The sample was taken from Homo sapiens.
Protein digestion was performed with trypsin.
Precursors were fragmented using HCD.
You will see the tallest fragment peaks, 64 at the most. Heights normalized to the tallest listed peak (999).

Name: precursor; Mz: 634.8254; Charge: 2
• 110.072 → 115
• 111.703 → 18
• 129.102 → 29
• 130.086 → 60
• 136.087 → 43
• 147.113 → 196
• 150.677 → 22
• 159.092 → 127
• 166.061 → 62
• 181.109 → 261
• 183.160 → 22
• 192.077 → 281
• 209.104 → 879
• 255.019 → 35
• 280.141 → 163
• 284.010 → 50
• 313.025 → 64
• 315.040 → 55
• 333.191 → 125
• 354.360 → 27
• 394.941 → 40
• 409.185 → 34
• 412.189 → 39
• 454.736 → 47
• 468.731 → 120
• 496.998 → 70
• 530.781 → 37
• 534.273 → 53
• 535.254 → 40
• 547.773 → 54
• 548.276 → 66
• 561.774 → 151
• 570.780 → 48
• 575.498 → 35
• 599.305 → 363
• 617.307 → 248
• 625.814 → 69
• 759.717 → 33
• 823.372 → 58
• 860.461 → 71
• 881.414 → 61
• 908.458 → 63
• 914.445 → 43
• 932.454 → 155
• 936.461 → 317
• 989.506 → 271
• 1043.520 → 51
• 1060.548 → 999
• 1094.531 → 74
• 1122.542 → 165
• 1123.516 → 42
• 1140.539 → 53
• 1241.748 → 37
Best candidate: AHAEERELWK
Probability: 99%
Alternative assignments: none in contention
Calculated monoisotopic mass: 1267.6309 Da
Bonds covered: 7 of 9
Protein: Coiled-coil domain-containing protein 91 (CCDC91, Q7Z6B0)
Protein's organism: Homo sapiens
Observed mass: 1267.636 Da
Marked peaks: 110.072 = Imm-H, 129.102 = y1-H2O, 130.086 = y1-NH3, 147.113 = y1, 159.092 = Imm-W, 181.109 = a2, 209.104 = b2, 280.141 = b3, 333.191 = y2, 409.185 = b4, 412.189 = b7++, 468.731 = b8++, 530.781 = y8++, 561.774 = b9++, 599.305 = y9++, 625.814 = parent-H2O++, 823.372 = b7, 860.461 = y6, 908.458 = a8, 936.461 = b8, 989.506 = y7, 1043.520 = y8-NH3, 1060.548 = y8, 1122.542 = b9